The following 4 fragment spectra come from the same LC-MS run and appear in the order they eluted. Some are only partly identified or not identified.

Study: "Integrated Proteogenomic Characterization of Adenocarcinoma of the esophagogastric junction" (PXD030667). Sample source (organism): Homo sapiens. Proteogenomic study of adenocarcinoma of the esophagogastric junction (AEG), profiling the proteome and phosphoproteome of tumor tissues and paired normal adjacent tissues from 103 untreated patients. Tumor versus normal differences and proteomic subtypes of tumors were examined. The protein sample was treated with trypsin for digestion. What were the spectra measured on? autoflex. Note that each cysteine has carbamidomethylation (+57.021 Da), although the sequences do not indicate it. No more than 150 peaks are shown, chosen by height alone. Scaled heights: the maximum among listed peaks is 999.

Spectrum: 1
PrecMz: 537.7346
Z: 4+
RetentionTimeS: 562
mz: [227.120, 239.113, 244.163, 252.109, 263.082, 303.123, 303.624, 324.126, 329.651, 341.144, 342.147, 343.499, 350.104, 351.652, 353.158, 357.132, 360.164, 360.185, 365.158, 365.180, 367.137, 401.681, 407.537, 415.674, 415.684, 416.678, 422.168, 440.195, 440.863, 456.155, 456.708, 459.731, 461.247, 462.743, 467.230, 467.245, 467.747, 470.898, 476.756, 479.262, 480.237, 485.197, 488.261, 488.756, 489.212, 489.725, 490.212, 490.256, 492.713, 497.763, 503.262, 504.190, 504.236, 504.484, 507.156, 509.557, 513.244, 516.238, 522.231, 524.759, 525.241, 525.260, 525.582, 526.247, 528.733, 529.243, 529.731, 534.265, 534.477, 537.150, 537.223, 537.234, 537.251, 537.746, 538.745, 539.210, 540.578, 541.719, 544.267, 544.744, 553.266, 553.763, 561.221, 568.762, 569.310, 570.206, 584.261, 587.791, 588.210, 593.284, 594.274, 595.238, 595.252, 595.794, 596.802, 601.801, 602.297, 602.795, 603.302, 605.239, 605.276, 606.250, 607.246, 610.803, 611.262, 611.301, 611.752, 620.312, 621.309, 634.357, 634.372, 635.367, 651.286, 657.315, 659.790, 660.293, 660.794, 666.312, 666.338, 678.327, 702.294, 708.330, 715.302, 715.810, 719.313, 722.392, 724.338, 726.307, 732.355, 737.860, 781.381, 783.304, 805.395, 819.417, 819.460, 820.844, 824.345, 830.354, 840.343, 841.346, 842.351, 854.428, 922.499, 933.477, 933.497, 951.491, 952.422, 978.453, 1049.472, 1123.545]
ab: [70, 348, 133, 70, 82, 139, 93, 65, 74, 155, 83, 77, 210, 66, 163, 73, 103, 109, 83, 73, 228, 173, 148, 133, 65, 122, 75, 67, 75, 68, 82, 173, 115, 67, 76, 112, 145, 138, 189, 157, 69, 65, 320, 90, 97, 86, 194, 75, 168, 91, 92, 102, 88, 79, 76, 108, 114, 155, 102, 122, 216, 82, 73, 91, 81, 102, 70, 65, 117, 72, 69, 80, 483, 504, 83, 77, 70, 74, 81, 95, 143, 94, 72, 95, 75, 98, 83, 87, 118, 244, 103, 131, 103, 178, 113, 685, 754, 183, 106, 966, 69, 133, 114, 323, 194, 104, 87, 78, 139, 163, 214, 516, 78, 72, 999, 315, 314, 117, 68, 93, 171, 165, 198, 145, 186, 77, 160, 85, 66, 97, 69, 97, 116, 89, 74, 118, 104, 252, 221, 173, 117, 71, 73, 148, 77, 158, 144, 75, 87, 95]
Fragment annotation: y2 = 244.163, y5 = 595.252, y8 = 952.422, y9 = 1049.472, y9++ = 525.241, y11++ = 611.262, y12++ = 659.790, y12+++ = 440.195, b2 = 239.113, b3 = 353.158, b4 = 490.212, b5 = 605.239, b5++ = 303.123, b6 = 702.294, b6++ = 351.652, b7 = 830.354, b7++ = 415.674, b9++ = 492.713, y9-H3PO4 = 951.491, y9-H2O++ = 516.238, y11-H3PO4 = 1123.545, y12-H3PO4++ = 610.803, y12-NH3++ = 651.286, y13-NH3++ = 715.302, y15-H2O++ = 820.844, b5-NH3 = 588.210, b10-NH3++ = 541.719, p-H3PO4++++ = 513.244, int. DPQ = 341.144, int. NHD = 367.137, int. HNHD = 504.190, b5++ isotope = 303.624, y12-H3PO4++ isotope = 611.301, y12++ isotope = 660.293, y12++ 2nd isotope = 660.794, y13-NH3++ isotope = 715.810
Suggested sequence: THNHDPQPGDPNSRPSS(ph)PK (0.80); or THNHDPQPGDPNSRPS(ph)SPK (0.10)

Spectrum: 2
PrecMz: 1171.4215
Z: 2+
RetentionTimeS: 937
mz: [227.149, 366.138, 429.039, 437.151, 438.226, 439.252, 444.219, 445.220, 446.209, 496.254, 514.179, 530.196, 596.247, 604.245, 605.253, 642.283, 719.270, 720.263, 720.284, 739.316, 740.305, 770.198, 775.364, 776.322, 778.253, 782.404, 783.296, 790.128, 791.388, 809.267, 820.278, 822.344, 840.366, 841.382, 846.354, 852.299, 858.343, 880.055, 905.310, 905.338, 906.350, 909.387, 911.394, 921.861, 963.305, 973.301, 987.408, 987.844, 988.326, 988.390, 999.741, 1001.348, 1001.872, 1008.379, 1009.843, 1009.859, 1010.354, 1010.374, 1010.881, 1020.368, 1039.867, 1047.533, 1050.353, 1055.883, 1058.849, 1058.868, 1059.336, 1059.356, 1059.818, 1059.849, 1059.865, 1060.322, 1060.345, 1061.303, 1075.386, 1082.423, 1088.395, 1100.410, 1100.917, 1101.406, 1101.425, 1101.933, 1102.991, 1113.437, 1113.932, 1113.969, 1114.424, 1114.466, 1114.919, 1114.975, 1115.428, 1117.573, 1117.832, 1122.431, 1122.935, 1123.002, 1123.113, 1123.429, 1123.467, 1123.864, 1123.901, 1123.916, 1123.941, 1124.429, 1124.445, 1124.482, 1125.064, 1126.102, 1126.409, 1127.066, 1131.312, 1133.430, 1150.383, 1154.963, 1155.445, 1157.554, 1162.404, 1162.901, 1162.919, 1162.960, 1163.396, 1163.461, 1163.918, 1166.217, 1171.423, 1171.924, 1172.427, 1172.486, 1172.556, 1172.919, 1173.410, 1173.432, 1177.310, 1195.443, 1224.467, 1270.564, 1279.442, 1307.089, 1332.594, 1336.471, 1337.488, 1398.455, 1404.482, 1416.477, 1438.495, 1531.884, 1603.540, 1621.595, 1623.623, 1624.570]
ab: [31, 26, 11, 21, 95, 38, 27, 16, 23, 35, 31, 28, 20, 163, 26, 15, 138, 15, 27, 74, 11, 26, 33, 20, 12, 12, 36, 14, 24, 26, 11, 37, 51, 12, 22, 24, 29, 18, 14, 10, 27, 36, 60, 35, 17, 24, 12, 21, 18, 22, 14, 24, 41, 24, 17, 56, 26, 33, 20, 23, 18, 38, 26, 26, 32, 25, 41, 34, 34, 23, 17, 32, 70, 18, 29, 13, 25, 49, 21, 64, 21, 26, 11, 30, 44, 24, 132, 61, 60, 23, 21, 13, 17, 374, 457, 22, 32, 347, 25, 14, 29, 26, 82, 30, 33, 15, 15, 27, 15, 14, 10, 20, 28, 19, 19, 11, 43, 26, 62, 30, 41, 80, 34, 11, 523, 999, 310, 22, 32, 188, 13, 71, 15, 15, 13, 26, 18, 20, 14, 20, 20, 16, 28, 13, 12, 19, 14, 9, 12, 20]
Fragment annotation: y4 = 444.219, y5 = 604.245, y6 = 719.270, y8 = 905.338, y9 = 1020.368, y14 = 1603.540, y19++ = 1058.849, b4 = 438.226, b7 = 739.316, b8 = 840.366, y13-H3PO4 = 1404.482, y19-H3PO4++ = 1009.859, y19-NH3++ = 1050.353, b8-H2O = 822.344, b9-H3PO4 = 909.387, b12-H3PO4 = 1224.467, p-H3PO4++ = 1122.431, p-H2O++ = 1162.404, p-NH3++ = 1162.919, y4 isotope = 445.220, y5 isotope = 605.253, y19-H3PO4++ isotope = 1010.354, y19++ isotope = 1059.356, y19++ 2nd isotope = 1059.849, y19++ 2nd isotope = 1059.865, p-H3PO4++ isotope = 1122.935, p-H3PO4++ 2nd isotope = 1123.429, p-H2O++ isotope = 1162.901, p-H2O++ 2nd isotope = 1163.396
Suggested sequence: PKPDGEDTS(ph)GEEDADDCPGDR (0.90)
Formula: C87H133N26O46PS

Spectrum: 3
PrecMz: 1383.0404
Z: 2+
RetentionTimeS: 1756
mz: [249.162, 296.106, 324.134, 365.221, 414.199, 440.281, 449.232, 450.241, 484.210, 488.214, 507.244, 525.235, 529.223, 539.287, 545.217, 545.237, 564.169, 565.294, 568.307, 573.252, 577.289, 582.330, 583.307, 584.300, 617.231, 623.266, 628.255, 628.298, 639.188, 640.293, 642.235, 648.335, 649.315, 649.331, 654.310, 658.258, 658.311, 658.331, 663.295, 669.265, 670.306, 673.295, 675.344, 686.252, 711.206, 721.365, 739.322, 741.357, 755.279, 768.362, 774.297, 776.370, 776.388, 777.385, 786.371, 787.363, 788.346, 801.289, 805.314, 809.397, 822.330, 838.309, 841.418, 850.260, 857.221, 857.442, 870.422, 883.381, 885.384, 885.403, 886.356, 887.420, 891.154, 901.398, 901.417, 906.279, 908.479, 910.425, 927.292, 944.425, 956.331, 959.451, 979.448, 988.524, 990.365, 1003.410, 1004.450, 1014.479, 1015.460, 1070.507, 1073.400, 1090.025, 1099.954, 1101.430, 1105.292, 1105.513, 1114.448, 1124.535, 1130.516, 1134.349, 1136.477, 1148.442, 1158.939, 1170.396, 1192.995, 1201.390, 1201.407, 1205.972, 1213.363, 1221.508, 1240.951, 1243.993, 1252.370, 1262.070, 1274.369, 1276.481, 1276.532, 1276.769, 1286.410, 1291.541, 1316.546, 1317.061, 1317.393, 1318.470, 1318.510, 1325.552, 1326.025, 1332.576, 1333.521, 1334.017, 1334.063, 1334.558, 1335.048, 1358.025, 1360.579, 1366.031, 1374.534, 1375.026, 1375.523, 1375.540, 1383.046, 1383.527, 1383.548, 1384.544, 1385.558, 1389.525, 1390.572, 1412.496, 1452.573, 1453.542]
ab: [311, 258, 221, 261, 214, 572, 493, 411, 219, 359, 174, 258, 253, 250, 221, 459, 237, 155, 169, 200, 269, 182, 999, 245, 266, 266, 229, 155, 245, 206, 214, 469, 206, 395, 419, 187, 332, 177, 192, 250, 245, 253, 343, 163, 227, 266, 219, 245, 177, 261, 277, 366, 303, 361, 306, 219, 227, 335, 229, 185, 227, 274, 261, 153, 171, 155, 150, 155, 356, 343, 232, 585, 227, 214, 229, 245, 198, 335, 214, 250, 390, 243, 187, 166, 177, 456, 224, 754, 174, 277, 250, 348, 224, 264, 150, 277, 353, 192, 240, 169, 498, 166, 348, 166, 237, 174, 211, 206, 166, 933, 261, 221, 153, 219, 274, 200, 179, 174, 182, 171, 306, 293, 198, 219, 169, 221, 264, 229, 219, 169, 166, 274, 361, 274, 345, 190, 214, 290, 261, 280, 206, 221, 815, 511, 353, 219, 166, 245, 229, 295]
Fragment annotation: y4 = 449.232, y5 = 577.289, y6 = 648.335, y8 = 776.388, y13 = 1389.525, y18++ = 990.365, b7 = 545.237, b8 = 658.311, b9 = 786.371, b10 = 901.398, b11 = 1014.479, y9-H2O = 887.420, y10-NH3 = 1003.410, y13-H3PO4 = 1291.541, y13-H2O++ = 686.252, b8-H2O = 640.293, b9-H2O = 768.362, b10-H2O = 883.381, p-H3PO4++ = 1334.063, p-NH3++ = 1374.534, p++ = 1383.046, p-H3PO4++ isotope = 1334.558, p-NH3++ isotope = 1375.026, p-NH3++ 2nd isotope = 1375.523
Suggested sequence: GTGSGGQLQDLDCSSS(ph)DDEGAAQNSTK (0.45); or GTGSGGQLQDLDCSS(ph)SDDEGAAQNSTK (0.25); or GTGSGGQLQDLDCS(ph)SSDDEGAAQNSTK (0.15)

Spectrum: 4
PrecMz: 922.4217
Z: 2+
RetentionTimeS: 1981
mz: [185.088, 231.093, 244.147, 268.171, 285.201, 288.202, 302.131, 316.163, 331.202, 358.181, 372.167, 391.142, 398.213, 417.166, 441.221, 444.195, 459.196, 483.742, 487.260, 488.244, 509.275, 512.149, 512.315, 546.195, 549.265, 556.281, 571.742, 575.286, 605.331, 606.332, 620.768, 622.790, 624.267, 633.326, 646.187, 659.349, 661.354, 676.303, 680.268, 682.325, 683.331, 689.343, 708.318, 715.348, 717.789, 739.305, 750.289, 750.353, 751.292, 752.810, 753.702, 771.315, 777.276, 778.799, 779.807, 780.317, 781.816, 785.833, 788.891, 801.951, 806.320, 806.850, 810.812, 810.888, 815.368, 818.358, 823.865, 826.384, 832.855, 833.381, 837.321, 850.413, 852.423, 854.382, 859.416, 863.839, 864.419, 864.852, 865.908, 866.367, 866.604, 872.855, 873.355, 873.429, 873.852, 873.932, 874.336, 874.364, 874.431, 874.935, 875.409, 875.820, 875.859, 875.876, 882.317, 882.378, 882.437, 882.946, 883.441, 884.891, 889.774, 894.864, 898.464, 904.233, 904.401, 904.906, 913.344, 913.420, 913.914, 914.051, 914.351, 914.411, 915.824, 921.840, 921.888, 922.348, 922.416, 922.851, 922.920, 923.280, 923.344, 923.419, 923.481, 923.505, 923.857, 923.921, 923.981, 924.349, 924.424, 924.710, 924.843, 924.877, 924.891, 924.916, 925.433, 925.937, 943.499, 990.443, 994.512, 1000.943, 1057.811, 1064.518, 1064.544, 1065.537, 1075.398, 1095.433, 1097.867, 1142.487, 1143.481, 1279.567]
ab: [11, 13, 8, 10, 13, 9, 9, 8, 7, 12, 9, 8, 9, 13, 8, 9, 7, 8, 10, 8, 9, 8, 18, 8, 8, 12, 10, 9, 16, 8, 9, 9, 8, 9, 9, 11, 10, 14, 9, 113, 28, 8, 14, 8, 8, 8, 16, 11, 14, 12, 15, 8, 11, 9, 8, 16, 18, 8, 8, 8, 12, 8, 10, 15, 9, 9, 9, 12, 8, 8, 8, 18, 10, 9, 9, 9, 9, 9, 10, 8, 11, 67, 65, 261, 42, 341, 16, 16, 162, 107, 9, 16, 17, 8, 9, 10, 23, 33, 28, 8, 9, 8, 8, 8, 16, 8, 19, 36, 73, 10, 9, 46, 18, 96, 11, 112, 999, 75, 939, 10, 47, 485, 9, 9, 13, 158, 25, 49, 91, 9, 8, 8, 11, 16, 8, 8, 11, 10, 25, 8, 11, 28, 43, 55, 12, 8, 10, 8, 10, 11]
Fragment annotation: y10 = 1064.544, y16++ = 850.413, b4 = 358.181, b6 = 556.281, b8 = 780.317, b10 = 990.443, y3-NH3 = 316.163, y7-NH3 = 750.353, y17-H2O++ = 884.891, b8-H3PO4 = 682.325, p-H3PO4++ = 873.429, p-H2O++ = 913.420, p-NH3++ = 913.914, int. SGRP = 398.213, b8-H3PO4 isotope = 683.331, p-H3PO4++ isotope = 873.932, p-H3PO4++ 2nd isotope = 874.431, p-H3PO4++ 3rd isotope = 874.935, p-NH3++ isotope = 914.411
Suggested sequence: GSGRPTGS(ph)PLSAEFSGTR (0.35); or something unlisted (0.65)